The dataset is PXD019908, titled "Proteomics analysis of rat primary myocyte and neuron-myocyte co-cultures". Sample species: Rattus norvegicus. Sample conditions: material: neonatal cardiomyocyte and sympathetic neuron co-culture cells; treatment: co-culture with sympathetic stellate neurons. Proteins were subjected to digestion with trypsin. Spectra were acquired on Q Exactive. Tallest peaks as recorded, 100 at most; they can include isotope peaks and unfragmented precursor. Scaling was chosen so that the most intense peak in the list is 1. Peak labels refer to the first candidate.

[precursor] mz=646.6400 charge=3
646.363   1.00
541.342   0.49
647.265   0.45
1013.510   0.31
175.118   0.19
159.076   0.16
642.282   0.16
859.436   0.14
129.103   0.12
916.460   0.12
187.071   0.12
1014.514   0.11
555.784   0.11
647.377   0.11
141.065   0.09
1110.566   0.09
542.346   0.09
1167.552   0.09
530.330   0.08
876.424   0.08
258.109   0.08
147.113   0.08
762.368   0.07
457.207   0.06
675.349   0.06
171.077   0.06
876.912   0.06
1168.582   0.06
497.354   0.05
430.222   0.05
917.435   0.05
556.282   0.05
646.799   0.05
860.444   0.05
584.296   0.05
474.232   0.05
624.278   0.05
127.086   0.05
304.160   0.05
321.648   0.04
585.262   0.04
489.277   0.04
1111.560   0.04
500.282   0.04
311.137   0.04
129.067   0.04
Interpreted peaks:
m/z 175.118: y1
m/z 489.277: y4
m/z 675.349: y6
m/z 762.368: y7
m/z 859.436: y8
m/z 430.222: y8++
m/z 916.460: y9
m/z 1013.510: y10
m/z 1110.566: y11
m/z 555.784: y11++
m/z 584.296: y12++
m/z 876.424: y19++
m/z 187.071: b2
m/z 159.076: a2
m/z 129.067: int. AG
m/z 171.077: int. P[+15.9949]G
m/z 258.109: int. P[+15.9949]GS
m/z 457.207: int. P[+15.9949]GSAGA
m/z 556.282: y11++ isotope
m/z 860.444: y8 isotope
m/z 1014.514: y10 isotope
m/z 1111.560: y11 isotope
Proposed peptides:
#1 GEP[+15.9949]GSAGAQGPPGPSGEEGKR	65%
#2 something else	35%
Precursor neutral mass: 1936.898 Da